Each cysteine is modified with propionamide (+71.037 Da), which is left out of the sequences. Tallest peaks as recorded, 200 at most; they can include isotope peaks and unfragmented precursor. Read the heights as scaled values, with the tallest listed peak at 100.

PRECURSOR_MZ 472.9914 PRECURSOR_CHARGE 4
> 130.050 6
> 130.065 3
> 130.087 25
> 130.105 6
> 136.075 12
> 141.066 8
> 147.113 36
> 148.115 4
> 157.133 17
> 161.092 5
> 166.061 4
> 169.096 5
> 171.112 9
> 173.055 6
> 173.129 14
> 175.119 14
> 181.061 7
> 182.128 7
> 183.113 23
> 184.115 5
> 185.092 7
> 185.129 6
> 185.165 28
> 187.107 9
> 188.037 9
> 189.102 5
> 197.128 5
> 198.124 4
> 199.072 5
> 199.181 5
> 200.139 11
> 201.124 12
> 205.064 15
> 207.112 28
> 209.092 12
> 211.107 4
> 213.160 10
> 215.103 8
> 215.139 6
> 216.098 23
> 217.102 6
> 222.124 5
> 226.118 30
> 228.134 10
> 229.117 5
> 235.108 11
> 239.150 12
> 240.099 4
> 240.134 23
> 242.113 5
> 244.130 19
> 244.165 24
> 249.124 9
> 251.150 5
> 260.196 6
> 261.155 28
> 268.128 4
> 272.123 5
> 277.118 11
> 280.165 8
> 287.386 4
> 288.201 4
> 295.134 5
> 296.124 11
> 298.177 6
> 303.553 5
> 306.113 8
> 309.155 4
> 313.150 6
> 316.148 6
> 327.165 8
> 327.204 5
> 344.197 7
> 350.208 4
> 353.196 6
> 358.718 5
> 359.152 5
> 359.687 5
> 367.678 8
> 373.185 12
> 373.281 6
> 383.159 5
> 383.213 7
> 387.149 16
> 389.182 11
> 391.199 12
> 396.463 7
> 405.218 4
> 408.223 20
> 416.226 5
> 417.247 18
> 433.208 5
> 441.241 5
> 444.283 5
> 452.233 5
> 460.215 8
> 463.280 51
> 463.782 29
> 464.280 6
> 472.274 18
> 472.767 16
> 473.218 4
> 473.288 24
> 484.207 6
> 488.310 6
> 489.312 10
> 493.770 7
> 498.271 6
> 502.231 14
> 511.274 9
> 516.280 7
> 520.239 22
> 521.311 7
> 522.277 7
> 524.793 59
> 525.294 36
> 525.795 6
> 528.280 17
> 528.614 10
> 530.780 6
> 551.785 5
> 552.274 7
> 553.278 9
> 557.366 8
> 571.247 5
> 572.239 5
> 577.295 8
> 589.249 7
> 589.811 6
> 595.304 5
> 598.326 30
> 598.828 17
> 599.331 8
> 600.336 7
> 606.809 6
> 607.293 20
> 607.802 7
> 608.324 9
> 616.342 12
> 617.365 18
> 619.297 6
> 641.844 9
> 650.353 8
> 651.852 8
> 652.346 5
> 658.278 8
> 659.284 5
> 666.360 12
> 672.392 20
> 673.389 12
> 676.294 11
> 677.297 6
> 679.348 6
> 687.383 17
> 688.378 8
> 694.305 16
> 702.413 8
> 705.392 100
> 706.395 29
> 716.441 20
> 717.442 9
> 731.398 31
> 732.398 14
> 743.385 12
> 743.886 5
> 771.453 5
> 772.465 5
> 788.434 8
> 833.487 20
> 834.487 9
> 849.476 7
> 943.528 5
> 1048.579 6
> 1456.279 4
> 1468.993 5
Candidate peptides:
1. DKFESSFSQKPSLFNK, 99%
PTMs: none
Chemical formula: C86H129N21O27
Calculated mass: 1887.9367 Da
Mass error: -0.1 ppm
Matched intensity: 34%
Backbone bonds with an ion: 12 of 15
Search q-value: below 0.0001
Protein match: Ubiquitin-like modifier-activating enzyme 6 (UBA6, A4FV03)
Protein positions: 643-658
Taxon: Bos taurus
Observed mass: 1887.936 Da
Order not shown by the fragments: D1-K2, S8-Q9, P11-S12
Peak annotations: 705.392 [y6], 524.793 [y9(2+)], 147.113 [y1], 525.294 [y9(2+) 13C], 598.326 [y10(2+)], 226.118 [b2-18], 706.395 [y6 13C], 261.155 [y2], 130.087 [y1-17], 520.239 [b4], 833.487 [y7], 408.223 [y3], 244.130 [b2], 417.247 [y7(2+)], 598.828 [y10(2+) 13C], 687.383 [y6-18], 694.305 [b6], 502.231 [b4-18], 373.185 [b3-18], 391.199 [b3], 676.294 [b6-18], 834.487 [y7 13C], 641.844 [y11(2+)], 280.165 [PSL-18 internal], 599.331 [y10(2+) 13C2], 344.197 [y6-18(2+)], 521.311 [y4], 516.280 [y9-17(2+)], 589.811 [y10-17(2+)], 353.196 [y6(2+)], 1048.579 [y9], 525.795 [y9(2+) 13C2], 298.177 [PSL internal], 677.297 [b6-18 13C], 295.134 [b5-18(2+)], 943.528 [y8-18], 148.115 [y1 13C]
Probable co-eluting peptide: GDVDISLPK (2+), giving 173.055 [b2], 244.165 [y2], 272.123 [b3], 387.149 [b4], 444.283 [y4], 557.366 [y5], 672.392 [y6]

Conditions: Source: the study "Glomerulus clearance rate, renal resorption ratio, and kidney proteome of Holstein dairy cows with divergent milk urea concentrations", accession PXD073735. The sample is from Bos taurus. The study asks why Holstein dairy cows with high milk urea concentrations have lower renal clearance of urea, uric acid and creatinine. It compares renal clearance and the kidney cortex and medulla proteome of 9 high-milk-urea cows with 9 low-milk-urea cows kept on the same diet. Enzyme used for proteolysis: trypsin. These spectra were measured on Q Exactive HF.